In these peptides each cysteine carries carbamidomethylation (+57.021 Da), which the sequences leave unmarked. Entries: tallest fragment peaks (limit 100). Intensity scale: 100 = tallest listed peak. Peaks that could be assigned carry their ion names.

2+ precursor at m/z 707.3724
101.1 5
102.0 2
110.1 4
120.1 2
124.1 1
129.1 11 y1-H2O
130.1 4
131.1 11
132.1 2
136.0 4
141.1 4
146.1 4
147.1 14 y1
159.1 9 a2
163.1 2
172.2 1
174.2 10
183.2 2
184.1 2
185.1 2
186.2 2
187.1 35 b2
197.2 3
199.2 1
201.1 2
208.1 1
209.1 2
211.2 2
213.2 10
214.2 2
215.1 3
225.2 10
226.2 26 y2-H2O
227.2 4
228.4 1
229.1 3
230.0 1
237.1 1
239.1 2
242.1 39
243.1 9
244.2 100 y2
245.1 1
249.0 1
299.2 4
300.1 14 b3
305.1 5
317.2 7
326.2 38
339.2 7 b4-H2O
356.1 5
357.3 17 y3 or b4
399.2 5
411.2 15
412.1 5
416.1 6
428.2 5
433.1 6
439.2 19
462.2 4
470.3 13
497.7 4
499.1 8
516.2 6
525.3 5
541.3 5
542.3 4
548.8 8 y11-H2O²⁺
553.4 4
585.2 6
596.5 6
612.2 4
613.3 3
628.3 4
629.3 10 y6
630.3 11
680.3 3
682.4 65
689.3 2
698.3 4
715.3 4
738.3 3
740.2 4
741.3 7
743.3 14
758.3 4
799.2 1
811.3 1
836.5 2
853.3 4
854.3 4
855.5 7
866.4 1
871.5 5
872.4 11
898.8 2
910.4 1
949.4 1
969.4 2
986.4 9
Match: GELGM(ox)SPPGSKIPK
ID confidence: 98%
Close rivals: -
Modifications: oxidation on M5
Molecular formula: C61H104N16O20S
Theoretical neutral mass: 1412.7334 Da
Backbone bonds with an ion: 5 of 13
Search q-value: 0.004
Order not shown by the fragments: G1-E2, G4-P8, G9-I12

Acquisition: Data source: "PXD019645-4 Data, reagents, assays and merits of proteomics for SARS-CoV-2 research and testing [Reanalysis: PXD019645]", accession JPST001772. Enzymatic digestion was performed using trypsin. Instrument used: Orbitrap Fusion Lumos. Fragment masses are of low resolution, good to about 0.5 m/z.